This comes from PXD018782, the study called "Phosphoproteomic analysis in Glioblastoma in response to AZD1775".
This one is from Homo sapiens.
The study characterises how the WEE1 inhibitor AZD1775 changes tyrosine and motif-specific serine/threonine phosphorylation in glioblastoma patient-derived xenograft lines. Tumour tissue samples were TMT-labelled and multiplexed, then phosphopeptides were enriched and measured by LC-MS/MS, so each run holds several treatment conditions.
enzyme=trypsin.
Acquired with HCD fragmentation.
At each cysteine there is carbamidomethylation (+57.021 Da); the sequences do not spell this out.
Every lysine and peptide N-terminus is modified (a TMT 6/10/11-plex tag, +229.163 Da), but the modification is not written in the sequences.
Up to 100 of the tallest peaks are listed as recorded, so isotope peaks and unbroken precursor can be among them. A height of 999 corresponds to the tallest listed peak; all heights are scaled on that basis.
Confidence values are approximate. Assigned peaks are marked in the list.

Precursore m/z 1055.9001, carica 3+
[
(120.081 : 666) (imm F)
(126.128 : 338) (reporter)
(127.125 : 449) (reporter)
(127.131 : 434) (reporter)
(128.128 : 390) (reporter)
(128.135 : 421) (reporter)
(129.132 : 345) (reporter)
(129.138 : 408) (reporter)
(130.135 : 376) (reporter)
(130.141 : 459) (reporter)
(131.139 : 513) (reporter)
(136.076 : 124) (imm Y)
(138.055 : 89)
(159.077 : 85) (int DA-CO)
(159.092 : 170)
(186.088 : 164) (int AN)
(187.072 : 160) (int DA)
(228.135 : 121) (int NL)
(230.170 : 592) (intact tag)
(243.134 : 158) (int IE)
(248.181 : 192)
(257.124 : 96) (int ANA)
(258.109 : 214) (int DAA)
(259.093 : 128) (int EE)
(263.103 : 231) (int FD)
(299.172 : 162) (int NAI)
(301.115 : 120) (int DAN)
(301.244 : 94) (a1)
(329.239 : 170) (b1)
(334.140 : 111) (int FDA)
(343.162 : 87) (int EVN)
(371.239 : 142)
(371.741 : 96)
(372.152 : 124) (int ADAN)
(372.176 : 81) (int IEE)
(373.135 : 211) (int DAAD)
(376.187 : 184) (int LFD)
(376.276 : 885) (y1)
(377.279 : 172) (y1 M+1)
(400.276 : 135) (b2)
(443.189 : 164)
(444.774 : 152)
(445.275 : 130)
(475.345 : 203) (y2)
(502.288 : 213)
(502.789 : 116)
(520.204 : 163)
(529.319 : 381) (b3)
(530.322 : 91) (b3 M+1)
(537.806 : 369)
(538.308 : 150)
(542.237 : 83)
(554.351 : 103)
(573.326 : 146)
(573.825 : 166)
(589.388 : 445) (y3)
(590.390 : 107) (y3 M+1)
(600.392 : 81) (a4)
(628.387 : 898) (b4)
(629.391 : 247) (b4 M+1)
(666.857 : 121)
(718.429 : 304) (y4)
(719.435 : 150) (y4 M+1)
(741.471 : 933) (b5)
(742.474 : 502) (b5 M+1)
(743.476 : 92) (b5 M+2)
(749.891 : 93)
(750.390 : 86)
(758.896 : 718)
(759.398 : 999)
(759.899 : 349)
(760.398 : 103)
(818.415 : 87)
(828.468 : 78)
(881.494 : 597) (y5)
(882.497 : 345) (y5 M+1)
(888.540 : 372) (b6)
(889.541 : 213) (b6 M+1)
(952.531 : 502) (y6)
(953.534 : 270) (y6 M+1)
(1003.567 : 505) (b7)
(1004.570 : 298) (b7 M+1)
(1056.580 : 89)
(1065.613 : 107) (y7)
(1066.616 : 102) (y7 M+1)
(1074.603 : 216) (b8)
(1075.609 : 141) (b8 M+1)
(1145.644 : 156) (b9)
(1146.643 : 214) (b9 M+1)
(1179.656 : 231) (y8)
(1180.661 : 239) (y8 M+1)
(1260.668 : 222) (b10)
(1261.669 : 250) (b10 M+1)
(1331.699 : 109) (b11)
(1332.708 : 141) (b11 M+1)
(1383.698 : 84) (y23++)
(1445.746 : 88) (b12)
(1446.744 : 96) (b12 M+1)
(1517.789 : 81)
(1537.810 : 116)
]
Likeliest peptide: VAEVLFDAADANAIEEVNLAYENVK, 99%
Mods: only the fixed ones | Chemical formula: C136[13C]8H227N31[15N]2O46 | Monoisotopic mass: 3164.6647 Da | Precursor error: +4.3 ppm | Intensity explained: 78% | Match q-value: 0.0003 | Organism: Homo sapiens